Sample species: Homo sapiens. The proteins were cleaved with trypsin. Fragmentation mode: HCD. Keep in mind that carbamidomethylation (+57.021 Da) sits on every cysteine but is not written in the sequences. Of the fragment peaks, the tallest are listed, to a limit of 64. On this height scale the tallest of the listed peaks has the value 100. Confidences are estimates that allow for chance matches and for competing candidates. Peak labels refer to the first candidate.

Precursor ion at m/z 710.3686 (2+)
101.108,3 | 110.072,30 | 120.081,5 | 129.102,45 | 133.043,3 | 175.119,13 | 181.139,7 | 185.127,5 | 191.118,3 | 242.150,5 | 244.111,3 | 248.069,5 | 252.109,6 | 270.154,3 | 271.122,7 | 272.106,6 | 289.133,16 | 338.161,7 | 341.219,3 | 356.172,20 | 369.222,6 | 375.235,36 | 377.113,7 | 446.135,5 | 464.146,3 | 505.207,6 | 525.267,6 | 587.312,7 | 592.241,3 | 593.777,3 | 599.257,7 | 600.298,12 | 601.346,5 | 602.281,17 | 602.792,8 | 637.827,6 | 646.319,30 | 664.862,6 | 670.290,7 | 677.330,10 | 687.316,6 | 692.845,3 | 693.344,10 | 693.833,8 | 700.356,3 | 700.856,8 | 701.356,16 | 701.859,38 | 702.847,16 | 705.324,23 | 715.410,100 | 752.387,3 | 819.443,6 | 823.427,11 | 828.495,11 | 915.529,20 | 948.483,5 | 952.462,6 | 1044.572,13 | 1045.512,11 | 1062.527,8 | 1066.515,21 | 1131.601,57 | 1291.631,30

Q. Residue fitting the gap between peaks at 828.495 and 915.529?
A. Observed difference: 87.034. Matching residue: serine (S). Residue mass: 87.032.

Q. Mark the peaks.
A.
175.119 y1+ +R
375.235 y3+ +SL
715.410 y6+ +PKD
828.495 y7+ +I
915.529 y8+ +S
1044.572 y9+ +E
1131.601 y10+ +S
1291.631 y11+ +C
646.319 y11++
289.133 b2+ +KC
505.207 b4+ +SE
592.241 b5+ +S
705.324 b6+ +I
271.122 b2-H2O+
272.106 b2-NH3+
687.316 b6-H2O+
101.108 a1+
677.330 a6+
701.356 precursor-H2O++
701.859 precursor-NH3++
248.069 CS internal
377.113 CSE internal
464.146 CSES internal
133.043 imm C(cam)

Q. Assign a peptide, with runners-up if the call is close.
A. KCSESIPKDSLR (prob. 99%)

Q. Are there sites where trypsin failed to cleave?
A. 2: after K1 and K8.

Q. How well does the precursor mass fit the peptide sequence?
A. Calculated m/z: 710.3667; error: +2.7 ppm.

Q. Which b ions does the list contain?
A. b2, b4, b5 and b6.

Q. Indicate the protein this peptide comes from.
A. Poly [ADP-ribose] polymerase 1 (PARP1, P09874), residues 23 to 34.